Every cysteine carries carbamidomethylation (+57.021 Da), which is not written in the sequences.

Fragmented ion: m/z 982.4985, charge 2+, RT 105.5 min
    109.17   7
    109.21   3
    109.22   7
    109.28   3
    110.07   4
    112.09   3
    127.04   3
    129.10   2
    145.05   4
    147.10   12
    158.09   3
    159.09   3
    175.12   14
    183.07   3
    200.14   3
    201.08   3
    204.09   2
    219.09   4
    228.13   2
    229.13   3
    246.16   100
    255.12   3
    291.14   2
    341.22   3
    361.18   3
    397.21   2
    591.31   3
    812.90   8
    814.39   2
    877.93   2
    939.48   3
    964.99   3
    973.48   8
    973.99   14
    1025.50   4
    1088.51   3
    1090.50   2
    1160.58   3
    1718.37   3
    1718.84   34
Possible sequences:
* LPEGLGSERPFGVTYDAR, good
Formula: C87H134N24O28 | Precursor error: +1.3 ppm | Intensity explained: 70% | Backbone bonds with an ion: 7 of 17 | From protein: EFHB C-terminal EF-hand domain-containing protein (CHLRE_18g749947v5, A0A2K3CNK8) | Measured neutral mass: 1962.982 Da | Residues whose order the peaks leave open: L1-E3, L5-E8, P10-Y15
Explained peaks: 112.09 is imm R-NH3; 158.09 is y1-NH3; 175.12 is y1; 228.13 is internal GLG; 229.13 is y2-NH3; 246.16 is y2; 361.18 is y3; 397.21 is b4; 591.31 is y10(2+); 812.90 is y15(2+); 939.48 is b9; 973.48 is prec-H2O(2+); 973.99 is prec-NH3(2+); 1025.50 is y9; 1718.84 is b16

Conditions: Organism of origin: Chlamydomonas reinhardtii. The sample: strain: 21gr (CC-1690, mt+); genotype: wild type; material: cilia. The sample was digested using trypsin. Acquired on Q Exactive HF with HCD.